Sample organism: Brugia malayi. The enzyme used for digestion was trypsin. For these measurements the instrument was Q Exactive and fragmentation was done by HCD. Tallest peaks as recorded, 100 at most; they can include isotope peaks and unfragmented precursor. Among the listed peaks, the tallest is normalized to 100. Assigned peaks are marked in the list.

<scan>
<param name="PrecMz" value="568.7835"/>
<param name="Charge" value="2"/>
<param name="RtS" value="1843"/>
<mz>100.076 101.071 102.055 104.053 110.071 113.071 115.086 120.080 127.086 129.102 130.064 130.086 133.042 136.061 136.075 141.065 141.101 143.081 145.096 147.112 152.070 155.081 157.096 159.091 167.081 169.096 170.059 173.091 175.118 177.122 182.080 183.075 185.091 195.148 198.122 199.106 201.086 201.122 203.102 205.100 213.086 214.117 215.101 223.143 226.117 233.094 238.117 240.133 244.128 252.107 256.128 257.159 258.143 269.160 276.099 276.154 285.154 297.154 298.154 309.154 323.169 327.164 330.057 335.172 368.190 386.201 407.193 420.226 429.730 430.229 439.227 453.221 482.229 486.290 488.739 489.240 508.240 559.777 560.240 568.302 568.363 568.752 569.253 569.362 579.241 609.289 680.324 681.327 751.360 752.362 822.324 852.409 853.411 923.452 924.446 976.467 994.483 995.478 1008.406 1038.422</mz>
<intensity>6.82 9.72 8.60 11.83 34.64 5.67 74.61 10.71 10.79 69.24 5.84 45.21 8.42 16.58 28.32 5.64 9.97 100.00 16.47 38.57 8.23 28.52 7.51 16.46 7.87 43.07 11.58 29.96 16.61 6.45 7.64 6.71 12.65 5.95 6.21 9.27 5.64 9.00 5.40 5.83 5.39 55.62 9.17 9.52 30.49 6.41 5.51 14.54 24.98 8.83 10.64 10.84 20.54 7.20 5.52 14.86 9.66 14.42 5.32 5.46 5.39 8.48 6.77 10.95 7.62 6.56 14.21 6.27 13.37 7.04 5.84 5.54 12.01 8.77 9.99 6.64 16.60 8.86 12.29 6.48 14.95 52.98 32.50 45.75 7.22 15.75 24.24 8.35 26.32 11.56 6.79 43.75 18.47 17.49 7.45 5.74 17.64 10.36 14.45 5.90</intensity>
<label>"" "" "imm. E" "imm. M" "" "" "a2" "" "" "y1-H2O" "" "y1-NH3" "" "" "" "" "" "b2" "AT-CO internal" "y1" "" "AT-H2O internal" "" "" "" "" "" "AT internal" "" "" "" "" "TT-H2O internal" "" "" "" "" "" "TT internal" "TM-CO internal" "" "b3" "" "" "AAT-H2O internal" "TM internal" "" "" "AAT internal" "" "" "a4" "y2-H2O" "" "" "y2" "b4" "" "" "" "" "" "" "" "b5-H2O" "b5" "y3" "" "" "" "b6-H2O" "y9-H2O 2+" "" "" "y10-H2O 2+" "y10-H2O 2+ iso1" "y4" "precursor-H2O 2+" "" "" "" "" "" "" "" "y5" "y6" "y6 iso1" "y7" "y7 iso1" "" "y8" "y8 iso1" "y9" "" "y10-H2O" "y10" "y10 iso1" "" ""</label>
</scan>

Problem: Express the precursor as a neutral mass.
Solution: In daltons, 1135.552, from (m/z − 1.00728) × 2.

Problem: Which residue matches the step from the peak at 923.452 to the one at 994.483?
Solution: Taking the difference yields 71.031, in agreement with alanine (A), residue mass 71.037.

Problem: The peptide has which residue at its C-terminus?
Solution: K, that is, lysine.

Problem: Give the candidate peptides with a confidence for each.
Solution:
* AAAATAATTMEK | 99%

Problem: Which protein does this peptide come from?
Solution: Lysine--tRNA ligase (Bma-kars-1, A0A0I9N4I6), residues 59 to 70.

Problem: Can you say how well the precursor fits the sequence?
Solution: The m/z calculates to 568.7844, so the error is -1.6 ppm.